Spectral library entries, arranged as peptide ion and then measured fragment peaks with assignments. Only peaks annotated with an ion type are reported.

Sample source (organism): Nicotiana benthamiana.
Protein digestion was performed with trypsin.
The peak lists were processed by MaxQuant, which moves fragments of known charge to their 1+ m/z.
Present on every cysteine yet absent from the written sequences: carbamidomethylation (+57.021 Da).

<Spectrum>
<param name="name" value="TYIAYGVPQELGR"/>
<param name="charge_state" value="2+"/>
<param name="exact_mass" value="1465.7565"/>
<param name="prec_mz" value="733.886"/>
<masses>101.07 102.05 136.08 171.11 175.12 185.13 215.14 232.14 235.11 237.12 243.13 265.12 300.16 345.22 348.19 378.20 391.20 431.23 449.24 651.31 669.32 682.35 699.38 798.45 855.47 1018.53 1089.57 1202.65</masses>
<heights>41 87 98 38 73 31 32 33 27 441 50 623 43 33 38 240 28 43 121 39 30 33 1000 118 727 793 747 245</heights>
<annotation>"immonium Q" "immonium E" "immonium Y" "internal-LG" "y1" "internal-IA" "internal-EL-CO" "y2" "internal-AY" "a2" "internal-EL" "b2" "internal-ELG" "y3" "internal-YIA" "b3" "internal-AYGV" "b4-H2O" "b4" "b6-H2O" "b6" "y6-NH3" "y6" "y7" "y8" "y9" "y10" "y11"</annotation>
</Spectrum>
Estimated probability: 99%

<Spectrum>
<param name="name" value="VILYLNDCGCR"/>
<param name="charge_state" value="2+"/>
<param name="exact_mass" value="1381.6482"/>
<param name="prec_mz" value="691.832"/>
<masses>136.08 175.12 185.16 199.18 200.14 213.16 227.17 228.13 249.16 277.15 326.24 390.24 392.17 461.31 489.31 552.20 667.23 682.83 781.27 877.34 894.35 1057.42 1170.50</masses>
<heights>195 140 716 44 85 730 41 59 212 189 298 58 38 59 47 219 138 50 687 45 886 1000 996</heights>
<annotation>"immonium Y" "y1" "a2" "internal-IL-CO" "internal-LN-CO" "b2" "internal-IL" "internal-LN" "internal-LY-CO" "internal-LY" "b3" "internal-ILY" "y3" "a4" "b4" "y4" "y5" "p-H2O++" "y6" "y7-NH3" "y7" "y8" "y9"</annotation>
</Spectrum>
Estimated probability: 99%